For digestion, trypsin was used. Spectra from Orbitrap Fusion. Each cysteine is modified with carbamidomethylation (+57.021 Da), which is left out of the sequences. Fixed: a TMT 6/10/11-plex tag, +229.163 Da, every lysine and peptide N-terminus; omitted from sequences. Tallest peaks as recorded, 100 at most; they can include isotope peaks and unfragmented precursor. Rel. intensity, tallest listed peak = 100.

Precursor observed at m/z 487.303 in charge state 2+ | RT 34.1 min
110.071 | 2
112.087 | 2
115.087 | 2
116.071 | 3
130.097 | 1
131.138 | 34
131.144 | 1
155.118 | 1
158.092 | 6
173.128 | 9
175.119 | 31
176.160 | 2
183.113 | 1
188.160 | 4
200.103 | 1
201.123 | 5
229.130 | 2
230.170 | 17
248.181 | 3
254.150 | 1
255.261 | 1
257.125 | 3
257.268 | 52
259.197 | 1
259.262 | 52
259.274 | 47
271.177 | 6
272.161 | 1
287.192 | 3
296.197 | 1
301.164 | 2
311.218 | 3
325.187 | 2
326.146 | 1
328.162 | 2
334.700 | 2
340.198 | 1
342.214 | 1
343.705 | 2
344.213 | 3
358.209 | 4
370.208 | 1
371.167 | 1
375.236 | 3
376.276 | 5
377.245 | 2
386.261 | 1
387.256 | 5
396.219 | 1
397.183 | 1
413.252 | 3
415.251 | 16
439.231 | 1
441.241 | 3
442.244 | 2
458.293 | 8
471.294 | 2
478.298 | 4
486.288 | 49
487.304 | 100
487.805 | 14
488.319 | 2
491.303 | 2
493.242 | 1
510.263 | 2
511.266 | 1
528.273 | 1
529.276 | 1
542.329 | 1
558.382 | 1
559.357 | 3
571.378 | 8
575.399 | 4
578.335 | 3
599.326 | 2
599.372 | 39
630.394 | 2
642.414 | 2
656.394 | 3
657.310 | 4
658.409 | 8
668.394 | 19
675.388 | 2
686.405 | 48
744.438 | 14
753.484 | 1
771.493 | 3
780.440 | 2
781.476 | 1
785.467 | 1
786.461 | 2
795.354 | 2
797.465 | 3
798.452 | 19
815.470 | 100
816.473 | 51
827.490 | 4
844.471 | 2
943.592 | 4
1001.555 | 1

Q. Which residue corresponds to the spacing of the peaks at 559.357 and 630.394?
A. gap=71.037; residue=alanine (A); residue mass=71.037

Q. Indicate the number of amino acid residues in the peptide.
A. Peptide length = 8 residues.

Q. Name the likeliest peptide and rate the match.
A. GGAALSIR (prob. 0.98)

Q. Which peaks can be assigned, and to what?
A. y1 at 175.119, y3 at 375.236, y5 at 559.357, y6 at 630.394, b1 at 287.192, b2 at 344.213, b3 at 415.251, b5 at 599.372, b6 at 686.405, y1-NH3 at 158.092, y2-NH3 at 271.177, y3-NH3 at 358.209, y4-NH3 at 471.294, y5-NH3 at 542.329, b6-H2O at 668.394, b7-H2O at 781.476, a1 at 259.197, a3 at 387.256, a5 at 571.378, a6 at 658.409, precursor-H2O++ at 478.298, precursor++ at 487.304, int. GAA at 200.103, int. ALS-H2O at 254.150, int. ALS at 272.161, imm. R-NH3 at 112.087, whole tag at 230.170, reporter ion at 131.138, reporter ion at 131.144, precursor++ iso1 at 487.805

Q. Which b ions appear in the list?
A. b1, b2, b3, b5 and b6.